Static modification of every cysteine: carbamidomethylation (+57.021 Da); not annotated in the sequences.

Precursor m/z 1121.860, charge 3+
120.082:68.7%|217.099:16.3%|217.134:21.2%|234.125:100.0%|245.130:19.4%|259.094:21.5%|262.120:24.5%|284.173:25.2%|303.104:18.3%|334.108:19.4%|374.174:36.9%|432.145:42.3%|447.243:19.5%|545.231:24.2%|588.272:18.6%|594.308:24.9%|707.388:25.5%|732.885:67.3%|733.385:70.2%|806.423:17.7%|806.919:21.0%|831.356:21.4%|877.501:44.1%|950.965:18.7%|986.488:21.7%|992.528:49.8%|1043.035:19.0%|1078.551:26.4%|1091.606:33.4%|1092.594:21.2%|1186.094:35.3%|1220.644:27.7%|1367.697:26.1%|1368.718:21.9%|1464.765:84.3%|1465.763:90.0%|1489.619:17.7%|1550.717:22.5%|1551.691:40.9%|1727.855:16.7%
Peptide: FPCTPESLCDVLSMDFPFEVDGLLFYHK
Confidence in the match: 0.90
Modified residues: only the fixed ones | Chemical formula: C155H223N33O45S3 | Calculated monoisotopic mass: 3362.5338 Da | Cleavages seen: 12 of 27 | Taxon: Homo sapiens | Observed mass: 3362.558 Da | Residues the ladder does not order: F1-P2, C3-D15, G22-L23, H27-K28
Labelled peaks:
y2: 284.173
y3: 447.243
y4: 594.308
y5: 707.388
y7: 877.501
y8: 992.528
y9: 1091.606
y10: 1220.644
y11: 1367.697
y12: 1464.765
y12^2: 732.885
y13^2: 806.423
b2: 245.130
y26-NH3^2: 1551.691
a2: 217.134
internal SMD: 334.108
internal PFE: 374.174
internal PFEVD: 588.272
imm F: 120.082
y12^2 iso1: 733.385
y13^2 iso1: 806.919
y12 iso1: 1465.763

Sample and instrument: organism=Homo sapiens. The fragments were produced by HCD.